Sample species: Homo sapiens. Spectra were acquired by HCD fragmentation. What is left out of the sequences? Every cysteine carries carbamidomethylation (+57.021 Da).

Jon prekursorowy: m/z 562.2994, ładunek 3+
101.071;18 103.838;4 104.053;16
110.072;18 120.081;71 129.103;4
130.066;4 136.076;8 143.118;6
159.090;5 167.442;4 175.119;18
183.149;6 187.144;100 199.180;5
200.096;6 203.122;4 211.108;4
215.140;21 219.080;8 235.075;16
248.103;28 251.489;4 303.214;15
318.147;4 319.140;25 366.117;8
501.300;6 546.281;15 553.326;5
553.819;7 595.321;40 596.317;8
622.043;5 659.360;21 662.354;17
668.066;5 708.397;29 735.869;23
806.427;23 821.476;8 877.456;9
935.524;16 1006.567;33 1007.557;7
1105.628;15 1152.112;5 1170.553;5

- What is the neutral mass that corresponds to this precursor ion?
  Using (m/z − 1.00728) × 3, the mass is 1683.876 Da.

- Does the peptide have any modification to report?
  Yes - oxidation on M3.

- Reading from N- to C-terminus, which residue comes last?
  Arginine [R].

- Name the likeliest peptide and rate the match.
  TLM(ox)SMVANLLYEKR, very likely, 95%

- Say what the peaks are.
  imm M at 104.053; imm Y at 136.076; y1 at 175.119; a2 at 187.144; b2 at 215.140; internal SM at 219.080; internal M(ox)S at 235.075; y2 at 303.214; internal SMV at 318.147; y9²⁺ at 553.326; y4 at 595.321; y11²⁺ at 662.354; y5 at 708.397; y12²⁺ at 735.869; y6 at 821.476; y7 at 935.524; y8 at 1006.567; y9 at 1105.628

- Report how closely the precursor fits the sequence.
  Compared with the calculated m/z (562.2969), the error amounts to +4.5 ppm.